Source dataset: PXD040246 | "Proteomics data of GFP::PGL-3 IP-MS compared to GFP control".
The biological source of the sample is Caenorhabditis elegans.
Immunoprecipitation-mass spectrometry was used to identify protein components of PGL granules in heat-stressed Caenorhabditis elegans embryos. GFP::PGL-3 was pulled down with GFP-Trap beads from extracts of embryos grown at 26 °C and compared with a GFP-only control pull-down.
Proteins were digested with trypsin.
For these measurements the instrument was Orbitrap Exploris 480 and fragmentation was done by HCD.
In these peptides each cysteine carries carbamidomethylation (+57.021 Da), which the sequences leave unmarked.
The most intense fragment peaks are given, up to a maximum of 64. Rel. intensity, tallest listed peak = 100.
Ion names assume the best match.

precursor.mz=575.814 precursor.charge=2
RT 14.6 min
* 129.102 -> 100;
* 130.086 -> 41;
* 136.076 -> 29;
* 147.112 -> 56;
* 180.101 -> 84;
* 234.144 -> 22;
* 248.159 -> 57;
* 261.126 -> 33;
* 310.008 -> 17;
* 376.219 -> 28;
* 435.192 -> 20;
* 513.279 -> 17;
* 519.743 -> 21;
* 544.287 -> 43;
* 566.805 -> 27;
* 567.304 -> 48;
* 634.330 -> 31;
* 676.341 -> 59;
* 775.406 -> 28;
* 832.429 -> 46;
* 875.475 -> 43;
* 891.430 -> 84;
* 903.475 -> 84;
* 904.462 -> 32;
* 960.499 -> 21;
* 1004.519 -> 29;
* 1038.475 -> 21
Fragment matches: 147.112 = y1 +K | 248.159 = y2 +T | 376.219 = y4 +GA | 513.279 = b5 | 676.341 = b6 +Y | 775.406 = b7 +V | 832.429 = b8 +G | 903.475 = b9 +A | 1004.519 = b10 +T | 129.102 = y1-H2O | 130.086 = y1-NH3 | 875.475 = a9 | 566.805 = parent-H2O(2+) | 567.304 = parent-NH3(2+) | 136.076 = immonium Y
Best candidate: RGEVAYVGATK
Confidence: 0.99
Modifications: none | Formula: C50H83N15O16 | Explained intensity: 62% | Bond coverage: 6 of 10 | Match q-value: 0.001 | Measured neutral mass: 1149.613 Da | Order taken from the database: R1-A5